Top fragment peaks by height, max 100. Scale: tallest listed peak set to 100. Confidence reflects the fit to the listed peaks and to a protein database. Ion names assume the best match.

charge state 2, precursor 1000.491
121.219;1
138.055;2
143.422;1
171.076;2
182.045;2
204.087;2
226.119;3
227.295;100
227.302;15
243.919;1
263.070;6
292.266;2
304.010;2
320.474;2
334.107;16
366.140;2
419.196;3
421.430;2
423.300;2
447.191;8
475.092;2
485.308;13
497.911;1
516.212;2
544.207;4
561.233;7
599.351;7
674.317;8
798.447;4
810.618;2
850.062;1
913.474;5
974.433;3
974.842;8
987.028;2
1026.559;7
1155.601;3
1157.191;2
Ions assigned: 485.308 is y4; 599.351 is y5; 798.447 is y7; 913.474 is y8; 1026.559 is y9; 1155.601 is y10; 263.070 is b2; 334.107 is b3; 447.191 is b4; 561.233 is b5; 674.317 is b6; 974.433 is b9; 544.207 is b5-NH3; 419.196 is a4
Possible identities:
  DM[Oxidation]ALNIGNEIDAQNPQIK (99%)
Mods: oxidation on M2
Molecular formula: C83H138N24O31S
Calculated monoisotopic mass: 1998.9681 Da
Matched intensity: 37%
Cleavages seen: 11 of 17
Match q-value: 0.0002
From protein: Synaptosomal-associated protein 23 (SNAP23, O00161)
Species: Homo sapiens
Observed mass: 1998.967 Da
Stretches of unproven order: D1-M2, G7-N8, A12-Q13, P15-K18

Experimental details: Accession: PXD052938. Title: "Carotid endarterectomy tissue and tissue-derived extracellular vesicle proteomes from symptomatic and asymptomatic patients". The analysed material came from Homo sapiens. The enzyme used for digestion was trypsin. MS instrument: Orbitrap Exploris 480 | fragmentation: HCD.